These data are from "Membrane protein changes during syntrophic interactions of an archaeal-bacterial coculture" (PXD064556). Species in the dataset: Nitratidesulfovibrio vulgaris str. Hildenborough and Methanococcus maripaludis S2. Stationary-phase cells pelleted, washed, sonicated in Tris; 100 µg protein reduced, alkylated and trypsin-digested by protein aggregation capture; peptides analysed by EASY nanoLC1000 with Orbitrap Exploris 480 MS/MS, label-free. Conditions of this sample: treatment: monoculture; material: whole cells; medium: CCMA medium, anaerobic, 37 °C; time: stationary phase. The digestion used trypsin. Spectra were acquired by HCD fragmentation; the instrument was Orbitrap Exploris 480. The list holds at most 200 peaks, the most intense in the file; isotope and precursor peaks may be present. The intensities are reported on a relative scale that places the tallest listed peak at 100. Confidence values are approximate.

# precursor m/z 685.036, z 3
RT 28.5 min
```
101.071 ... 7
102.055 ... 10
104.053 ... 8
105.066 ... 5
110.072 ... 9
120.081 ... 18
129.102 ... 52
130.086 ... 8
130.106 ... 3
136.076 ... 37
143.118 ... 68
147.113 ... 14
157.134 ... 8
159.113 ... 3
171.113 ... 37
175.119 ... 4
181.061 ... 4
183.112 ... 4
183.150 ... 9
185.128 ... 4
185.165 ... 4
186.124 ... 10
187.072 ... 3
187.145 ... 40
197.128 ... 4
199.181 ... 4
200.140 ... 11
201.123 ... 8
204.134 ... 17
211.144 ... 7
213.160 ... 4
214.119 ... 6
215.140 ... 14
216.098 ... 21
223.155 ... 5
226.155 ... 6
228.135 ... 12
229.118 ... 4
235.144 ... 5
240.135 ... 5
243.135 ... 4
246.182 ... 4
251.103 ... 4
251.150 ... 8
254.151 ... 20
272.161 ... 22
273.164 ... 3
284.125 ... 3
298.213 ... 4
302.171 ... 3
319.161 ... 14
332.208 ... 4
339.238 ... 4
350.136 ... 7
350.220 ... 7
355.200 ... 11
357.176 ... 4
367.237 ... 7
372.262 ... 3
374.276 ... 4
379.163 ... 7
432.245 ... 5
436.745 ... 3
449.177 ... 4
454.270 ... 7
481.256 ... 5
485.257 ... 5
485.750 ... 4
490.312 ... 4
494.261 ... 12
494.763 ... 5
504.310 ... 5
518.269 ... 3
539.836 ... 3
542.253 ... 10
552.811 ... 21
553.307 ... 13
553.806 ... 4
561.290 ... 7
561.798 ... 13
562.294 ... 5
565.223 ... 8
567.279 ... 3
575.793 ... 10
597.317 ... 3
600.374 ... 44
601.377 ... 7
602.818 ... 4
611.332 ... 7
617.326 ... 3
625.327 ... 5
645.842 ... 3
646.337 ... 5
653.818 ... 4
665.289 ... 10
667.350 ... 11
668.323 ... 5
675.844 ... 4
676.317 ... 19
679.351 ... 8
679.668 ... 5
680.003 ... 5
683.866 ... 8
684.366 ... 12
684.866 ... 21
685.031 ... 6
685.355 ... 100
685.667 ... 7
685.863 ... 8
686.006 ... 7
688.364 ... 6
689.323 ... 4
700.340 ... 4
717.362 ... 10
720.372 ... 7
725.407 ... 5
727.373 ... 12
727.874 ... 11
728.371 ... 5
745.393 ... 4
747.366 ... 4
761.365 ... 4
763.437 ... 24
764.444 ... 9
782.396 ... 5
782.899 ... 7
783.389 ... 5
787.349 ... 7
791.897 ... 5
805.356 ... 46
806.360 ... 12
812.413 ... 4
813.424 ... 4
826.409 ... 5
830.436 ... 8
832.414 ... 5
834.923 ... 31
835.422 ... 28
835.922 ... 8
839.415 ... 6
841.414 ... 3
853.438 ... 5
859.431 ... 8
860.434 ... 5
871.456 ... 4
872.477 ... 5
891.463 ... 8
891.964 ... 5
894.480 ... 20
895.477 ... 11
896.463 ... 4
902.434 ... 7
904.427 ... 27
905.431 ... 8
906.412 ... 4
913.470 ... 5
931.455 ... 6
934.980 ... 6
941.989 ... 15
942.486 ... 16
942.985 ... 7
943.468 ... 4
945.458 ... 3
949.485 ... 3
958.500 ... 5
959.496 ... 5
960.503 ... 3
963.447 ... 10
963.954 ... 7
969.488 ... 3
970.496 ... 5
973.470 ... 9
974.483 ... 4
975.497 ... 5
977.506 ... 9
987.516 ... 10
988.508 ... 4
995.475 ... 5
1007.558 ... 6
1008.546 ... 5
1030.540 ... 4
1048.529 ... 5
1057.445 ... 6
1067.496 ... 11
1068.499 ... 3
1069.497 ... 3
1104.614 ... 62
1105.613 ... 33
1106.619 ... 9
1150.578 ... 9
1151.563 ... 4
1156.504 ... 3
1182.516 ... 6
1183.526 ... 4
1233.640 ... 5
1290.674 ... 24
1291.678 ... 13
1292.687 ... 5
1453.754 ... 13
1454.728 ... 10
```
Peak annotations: 147.113 is y1 | 246.182 is y2 | 374.276 is y3 | 600.374 is y5 | 763.437 is y6 | 894.480 is y7 | 1007.558 is y8 | 1104.614 is y9 | 552.811 is y9^2 | 617.326 is y10^2 | 1290.674 is y11 | 645.842 is y11^2 | 1453.754 is y12 | 727.373 is y12^2 | 834.923 is y14^2 | 891.463 is y15^2 | 941.989 is y16^2 | 171.113 is b2 | 272.161 is b3 | 129.102 is y1-H2O | 130.086 is y1-NH3 | 782.396 is y13-H2O^2 | 782.899 is y13-NH3^2 | 826.409 is y14-NH3^2 | 254.151 is b3-H2O | 367.237 is b4-H2O | 454.270 is b5-H2O | 745.393 is b7-H2O | 931.455 is b9-H2O | 143.118 is a2 | 679.351 is prec-NH3^3 | 685.031 is prec^3 | 183.112 is internal-VT-H2O | 183.150 is internal-PL-CO | 187.072 is internal-GE | 187.145 is internal-TI-CO | 197.128 is internal-TI-H2O | 201.123 is internal-VT | 211.144 is internal-PL | 215.140 is internal-TI | 216.098 is internal-SQ | 284.125 is internal-GEP | 302.171 is internal-TIS | 350.136 is internal-YGE | 379.163 is internal-SQY | 101.071 is imm(Q) | 102.055 is imm(E) | 104.053 is imm(M) | 136.076 is imm(Y) | 130.106 is y1-H2O 13C | 273.164 is b3 13C | 553.307 is y9^2 13C | 553.806 is y9^2 13C2 | 601.377 is y5 13C | 727.874 is y12^2 13C | 728.371 is y12^2 13C2 | 764.444 is y6 13C | 835.422 is y14^2 13C | 835.922 is y14^2 13C2 | 891.964 is y15^2 13C | 895.477 is y7 13C | 942.486 is y16^2 13C | 942.985 is y16^2 13C2 | 1105.613 is y9 13C | 1106.619 is y9 13C2 | 1291.678 is y11 13C | 1292.687 is y11 13C2
Putative peptide: AVTISQYGEPLMYPEKVK (prob. 0.90)
Elemental formula: C94H149N21O28S
Share of listed intensity explained: 49%
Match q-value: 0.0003
Precursor neutral mass: 2052.086 Da
Probable co-eluting peptide: KPEKLEFDYVEDEIDGK (3+, m/z 685.34): 204.134 is y2 | 226.155 is b2 | 319.161 is y3 | 355.200 is b3 | 432.245 is y4 | 561.290 is y5 | 676.317 is y6 | 805.356 is y7 | 904.427 is y8 | 987.516 is b8 | 1067.496 is y9 | 1150.578 is b9 | 1182.516 is y10